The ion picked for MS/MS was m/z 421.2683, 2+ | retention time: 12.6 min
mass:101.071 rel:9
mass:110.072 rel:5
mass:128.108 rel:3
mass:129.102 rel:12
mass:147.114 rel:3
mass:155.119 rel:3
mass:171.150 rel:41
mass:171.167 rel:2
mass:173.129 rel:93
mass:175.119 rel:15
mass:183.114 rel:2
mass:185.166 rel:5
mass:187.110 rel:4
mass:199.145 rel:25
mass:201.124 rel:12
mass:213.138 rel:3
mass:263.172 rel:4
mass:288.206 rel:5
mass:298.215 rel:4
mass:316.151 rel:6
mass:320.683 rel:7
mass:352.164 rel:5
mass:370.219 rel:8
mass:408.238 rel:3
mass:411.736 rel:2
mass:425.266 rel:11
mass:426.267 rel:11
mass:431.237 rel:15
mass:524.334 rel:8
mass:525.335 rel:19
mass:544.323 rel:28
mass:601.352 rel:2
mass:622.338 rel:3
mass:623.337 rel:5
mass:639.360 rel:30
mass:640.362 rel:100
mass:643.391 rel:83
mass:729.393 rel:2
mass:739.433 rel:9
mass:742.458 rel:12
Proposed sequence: VVVIQQR (98%)
Modified residues: none; Chemical formula: C37H68N12O10; Calculated monoisotopic mass: 840.5181 Da; Precursor mass error: +4.6 ppm; Neutral mass: 840.522 Da; Residues whose order the peaks leave open: none
Assigned peaks:
mass:101.071 rel:9 label:imm Q
mass:110.072 rel:5 label:none
mass:128.108 rel:3 label:none
mass:129.102 rel:12 label:none
mass:147.114 rel:3 label:none
mass:155.119 rel:3 label:none
mass:171.150 rel:41 label:a2
mass:171.167 rel:2 label:none
mass:173.129 rel:93 label:none
mass:175.119 rel:15 label:y1
mass:183.114 rel:2 label:none
mass:185.166 rel:5 label:none
mass:187.110 rel:4 label:none
mass:199.145 rel:25 label:b2
mass:201.124 rel:12 label:none
mass:213.138 rel:3 label:none
mass:263.172 rel:4 label:none
mass:288.206 rel:5 label:none
mass:298.215 rel:4 label:b3
mass:316.151 rel:6 label:none
mass:320.683 rel:7 label:none
mass:352.164 rel:5 label:none
mass:370.219 rel:8 label:none
mass:408.238 rel:3 label:none
mass:411.736 rel:2 label:none
mass:425.266 rel:11 label:none
mass:426.267 rel:11 label:none
mass:431.237 rel:15 label:y3
mass:524.334 rel:8 label:none
mass:525.335 rel:19 label:none
mass:544.323 rel:28 label:y4
mass:601.352 rel:2 label:none
mass:622.338 rel:3 label:none
mass:623.337 rel:5 label:none
mass:639.360 rel:30 label:none
mass:640.362 rel:100 label:none
mass:643.391 rel:83 label:y5
mass:729.393 rel:2 label:none
mass:739.433 rel:9 label:none
mass:742.458 rel:12 label:y6

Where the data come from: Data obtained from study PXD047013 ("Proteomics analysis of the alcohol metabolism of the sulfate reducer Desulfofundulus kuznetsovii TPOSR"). The material is from Desulfofundulus sp. TPOSR. Enzyme: trypsin. These are HCD spectra acquired on Orbitrap Exploris 480.